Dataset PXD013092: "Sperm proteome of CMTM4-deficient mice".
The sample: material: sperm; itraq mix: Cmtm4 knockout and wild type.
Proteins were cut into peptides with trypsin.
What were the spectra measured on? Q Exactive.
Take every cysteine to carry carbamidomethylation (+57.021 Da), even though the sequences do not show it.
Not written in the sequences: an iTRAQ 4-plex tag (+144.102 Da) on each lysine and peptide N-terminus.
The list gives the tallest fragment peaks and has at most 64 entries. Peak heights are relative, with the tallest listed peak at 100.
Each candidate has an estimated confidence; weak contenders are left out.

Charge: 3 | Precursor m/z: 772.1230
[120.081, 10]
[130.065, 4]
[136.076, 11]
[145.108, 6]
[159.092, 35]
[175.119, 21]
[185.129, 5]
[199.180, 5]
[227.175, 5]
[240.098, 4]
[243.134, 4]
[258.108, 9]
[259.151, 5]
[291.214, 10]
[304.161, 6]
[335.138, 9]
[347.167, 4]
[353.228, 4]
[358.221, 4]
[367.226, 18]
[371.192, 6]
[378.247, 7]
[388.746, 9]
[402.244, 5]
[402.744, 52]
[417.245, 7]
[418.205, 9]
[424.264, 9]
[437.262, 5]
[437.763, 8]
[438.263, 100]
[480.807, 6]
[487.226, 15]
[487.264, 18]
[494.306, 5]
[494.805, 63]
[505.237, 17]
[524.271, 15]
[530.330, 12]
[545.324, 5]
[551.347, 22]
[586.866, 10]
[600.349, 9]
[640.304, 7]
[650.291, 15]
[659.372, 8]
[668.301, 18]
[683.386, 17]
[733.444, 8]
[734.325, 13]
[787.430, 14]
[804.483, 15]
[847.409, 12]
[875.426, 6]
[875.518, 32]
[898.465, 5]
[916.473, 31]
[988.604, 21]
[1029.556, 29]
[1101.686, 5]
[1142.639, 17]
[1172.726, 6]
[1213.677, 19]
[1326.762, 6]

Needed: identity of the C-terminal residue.
Arginine (R)

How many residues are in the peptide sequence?
The peptide is 18 residues long.

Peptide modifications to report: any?
No, none to report.

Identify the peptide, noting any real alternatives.
KTSQAALLALLEQELIER
Confidence: 99%

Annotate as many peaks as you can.
145.108 (cleaved tag), 175.119 (y1), 185.129 (int AL), 199.180 (int LL-CO), 227.175 (int LL), 240.098 (int EQ-H2O), 243.134 (int LE), 258.108 (int EQ), 304.161 (y2), 358.221 (b4-H2O++), 367.226 (b4++), 371.192 (int LEQ), 402.744 (b5++), 417.245 (y3), 438.263 (b6++), 494.805 (b7++), 530.330 (y4), 551.347 (b8++), 586.866 (b9++), 659.372 (y5), 733.444 (b4), 787.430 (y6), 804.483 (b5), 875.518 (b6), 898.465 (y7-H2O), 916.473 (y7), 988.604 (b7), 1029.556 (y8), 1101.686 (b8), 1142.639 (y9), 1172.726 (b9), 1213.677 (y10), 1326.762 (y11)

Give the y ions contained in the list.
y1, y2, y3, y4, y5, y6, y7, y8, y9, y10 and y11.

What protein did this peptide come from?
Serine/threonine-protein phosphatase 4 regulatory subunit 1 (Ppp4r1, Q8K2V1), residues 149 to 166.

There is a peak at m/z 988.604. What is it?
Peak m/z 988.604 -> b7: the first 7 residues (KTSQAAL), charge 1+.

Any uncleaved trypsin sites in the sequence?
Yes, 1; the enzyme did not cut after K1.